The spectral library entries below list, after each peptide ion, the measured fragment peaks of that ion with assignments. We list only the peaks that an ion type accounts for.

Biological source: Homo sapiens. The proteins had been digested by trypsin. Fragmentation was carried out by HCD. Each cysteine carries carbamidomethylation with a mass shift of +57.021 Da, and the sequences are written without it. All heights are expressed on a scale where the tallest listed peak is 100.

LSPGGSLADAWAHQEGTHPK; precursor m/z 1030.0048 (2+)
110.072	2	Imm-H
226.155	3	y(2)-H2O
244.166	20	y(2)
299.137	2	int(SPGG)
381.225	3	y(3)
394.209	1	b(5)-H2O
412.218	2	b(5)
481.242	2	b(6)-H2O
483.257	2	int(PGGSLA)
539.295	7	y(5)
612.340	2	b(7)
665.360	2	b(8)-H2O
668.333	3	y(6)
683.372	3	b(8)
724.344	2	y(13)++
796.394	7	y(7)
798.404	6	b(9)
852.914	3	y(16)++
869.440	2	b(10)
899.422	5	b(18)-H2O++
908.429	14	b(18)++
920.950	10	y(18)-H2O++
921.443	14	y(18)-NH3++
929.949	100	y(18)++
933.451	12	y(8)
948.445	2	b(19)-NH3++
964.460	3	y(19)-H2O++
973.466	12	y(19)++
1004.486	15	y(9)
1020.994	22	precursor-H2O++
1190.561	9	y(10)
1261.610	10	y(11)
1263.615	3	b(13)
1376.630	7	y(12)
1447.669	8	y(13)
1815.845	2	b(18)
Probability: 0.99

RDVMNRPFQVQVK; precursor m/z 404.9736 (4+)
101.071	23	Imm-Q
104.053	58	Imm-M
112.087	5	Imm-R-NH3
120.081	43	Imm-F
129.102	45	y(1)-H2O
130.086	31	y(1)-NH3
147.113	51	y(1)
187.108	19	int(DV-CO)
200.140	5	int(QV-CO)
215.102	4	int(DV)
228.134	19	int(QV)
228.168	4	y(2)-H2O
246.181	28	y(2)
254.125	9	b(2)-H2O
255.108	6	b(2)-NH3
271.152	8	int(NR)
272.135	93	b(2)
343.209	31	a(3)
356.230	13	y(3)-H2O
357.212	20	y(3)-NH3
371.204	100	b(3)
374.240	10	y(3)
386.698	19	b(6)++
435.227	9	b(7)++
473.309	27	y(4)
500.247	4	b(8)-NH3++
501.298	5	y(8)++
502.244	7	b(4)
508.759	42	b(8)++
515.272	6	int(NRPF)
549.807	31	y(9)-NH3++
558.320	40	y(9)++
572.788	22	b(9)++
584.345	5	y(5)-NH3
615.330	9	y(10)-NH3++
623.841	8	y(10)++
727.372	7	b(12)-NH3++
Probability: 0.99

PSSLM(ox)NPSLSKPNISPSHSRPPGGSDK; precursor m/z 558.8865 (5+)
110.072	8	Imm-H
129.103	77	y(1)-H2O
130.088	11	y(1)-NH3
147.114	23	y(1)
157.098	26	a(2)
167.083	11	b(2)-H2O
185.093	35	b(2)
212.104	23	int(PGG)
254.114	20	b(3)-H2O
270.147	26	int(SSL-H2O)
288.158	9	int(SSL)
325.191	9	int(PNI)
357.216	19	a(4)
367.201	12	b(4)-H2O
385.211	33	b(4)
407.871	20	y(12)+++
468.247	11	b(5)-CH4SO
513.307	7	int(PSLSK)
519.265	12	y(10)++
532.245	25	b(5)
542.265	8	y(6)-H2O
544.947	37	y(16)+++
545.281	42	y(16)+++ isotope
555.490	11	precursor-NH3^5
562.780	25	y(11)++
611.309	65	y(12)++
629.271	8	b(6)-NH3
646.297	30	b(6)
654.344	38	y(19)+++
654.819	39	y(13)++
657.315	10	y(7)
683.364	26	y(20)+++
715.713	60	y(21)+++
753.716	8	y(22)+++
768.398	7	y(15)++
816.914	84	y(16)++
817.412	100	y(16)++ isotope
1221.596	20	y(12)
Probability: 0.99